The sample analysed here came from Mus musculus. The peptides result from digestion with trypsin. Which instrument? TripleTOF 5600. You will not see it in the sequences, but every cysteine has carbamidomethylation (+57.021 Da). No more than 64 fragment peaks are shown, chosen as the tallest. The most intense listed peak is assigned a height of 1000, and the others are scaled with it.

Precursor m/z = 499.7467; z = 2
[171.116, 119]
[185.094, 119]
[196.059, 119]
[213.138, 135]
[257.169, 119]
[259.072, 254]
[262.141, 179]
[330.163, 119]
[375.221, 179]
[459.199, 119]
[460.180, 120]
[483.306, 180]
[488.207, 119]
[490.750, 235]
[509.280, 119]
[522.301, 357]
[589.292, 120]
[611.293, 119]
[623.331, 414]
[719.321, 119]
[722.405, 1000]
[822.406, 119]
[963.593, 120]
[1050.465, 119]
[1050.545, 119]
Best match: EM[Oxidation]VTFLDK
Match confidence: firm, 99%
Mods: oxidation on M2; Chemical formula: C44H71N9O15S; Explained intensity: 57%; Backbone bonds with an ion: 5 of 7; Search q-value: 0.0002; Protein: Bifunctional epoxide hydrolase 2 (Ephx2, P34914); Species: Mus musculus; Measured neutral mass: 997.479 Da; Order not fixed by the main ion series: E1-M2, D7-K8
Fragment annotation: b2-H2O+ = 259.072, y2+ = 262.141, y3+ = 375.221, b4-H2O+ = 459.199, prec-H2O++ = 490.750, y4+ = 522.301, y5+ = 623.331, y6+ = 722.405